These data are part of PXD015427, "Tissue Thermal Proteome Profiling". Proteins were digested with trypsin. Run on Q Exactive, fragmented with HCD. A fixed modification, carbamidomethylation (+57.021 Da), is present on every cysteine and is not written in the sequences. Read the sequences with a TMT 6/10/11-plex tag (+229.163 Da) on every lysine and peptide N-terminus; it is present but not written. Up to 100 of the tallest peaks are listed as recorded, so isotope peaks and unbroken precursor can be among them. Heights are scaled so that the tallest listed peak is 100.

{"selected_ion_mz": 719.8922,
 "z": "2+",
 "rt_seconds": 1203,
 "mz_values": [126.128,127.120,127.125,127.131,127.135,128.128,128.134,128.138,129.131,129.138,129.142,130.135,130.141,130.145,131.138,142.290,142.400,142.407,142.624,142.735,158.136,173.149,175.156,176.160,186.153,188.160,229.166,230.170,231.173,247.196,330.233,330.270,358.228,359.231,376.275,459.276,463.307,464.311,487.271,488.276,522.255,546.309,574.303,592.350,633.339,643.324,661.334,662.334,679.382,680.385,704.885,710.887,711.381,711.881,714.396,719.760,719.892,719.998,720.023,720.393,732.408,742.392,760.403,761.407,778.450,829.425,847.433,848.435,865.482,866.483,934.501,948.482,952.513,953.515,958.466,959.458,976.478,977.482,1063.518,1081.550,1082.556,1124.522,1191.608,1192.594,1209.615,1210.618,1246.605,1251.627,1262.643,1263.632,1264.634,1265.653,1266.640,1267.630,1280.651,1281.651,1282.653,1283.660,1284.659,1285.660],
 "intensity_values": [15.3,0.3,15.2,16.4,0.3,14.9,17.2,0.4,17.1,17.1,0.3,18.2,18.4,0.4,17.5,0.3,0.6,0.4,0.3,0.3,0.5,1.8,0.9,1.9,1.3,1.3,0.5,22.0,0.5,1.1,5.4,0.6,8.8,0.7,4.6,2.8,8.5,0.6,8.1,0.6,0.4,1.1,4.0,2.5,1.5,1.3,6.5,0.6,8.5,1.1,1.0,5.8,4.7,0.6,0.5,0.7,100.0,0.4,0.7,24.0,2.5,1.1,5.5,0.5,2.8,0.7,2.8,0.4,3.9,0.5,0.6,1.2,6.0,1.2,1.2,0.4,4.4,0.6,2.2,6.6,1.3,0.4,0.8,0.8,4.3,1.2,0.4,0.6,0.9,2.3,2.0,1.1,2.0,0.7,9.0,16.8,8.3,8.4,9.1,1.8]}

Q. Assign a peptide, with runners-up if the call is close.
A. QESSVSESK
Assignment confidence: 99%

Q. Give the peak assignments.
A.
126.128 → reporter
127.120 → reporter
127.125 → reporter
127.131 → reporter
127.135 → reporter
128.128 → reporter
128.134 → reporter
128.138 → reporter
129.131 → reporter
129.138 → reporter
129.142 → reporter
130.135 → reporter
130.141 → reporter
130.145 → reporter
131.138 → reporter
230.170 → whole tag
231.173 → whole tag M+1
330.233 → a1
358.228 → b1
359.231 → b1 M+1
376.275 → y1
459.276 → a2
463.307 → y2
464.311 → y2 M+1
487.271 → b2
488.276 → b2 M+1
546.309 → a3
574.303 → b3
592.350 → y3
633.339 → a4
643.324 → b4-H2O
661.334 → b4
662.334 → b4 M+1
679.382 → y4
680.385 → y4 M+1
710.887 → parent-H2O 2+
719.892 → parent 2+
720.393 → parent 2+ M+1
732.408 → a5
742.392 → b5-H2O
760.403 → b5
761.407 → b5 M+1
778.450 → y5
829.425 → b6-H2O
847.433 → b6
848.435 → b6 M+1
865.482 → y6
866.483 → y6 M+1
934.501 → y7-H2O
948.482 → a7
952.513 → y7
953.515 → y7 M+1
958.466 → b7-H2O
976.478 → b7
977.482 → b7 M+1
1063.518 → b8
1081.550 → y8
1082.556 → y8 M+1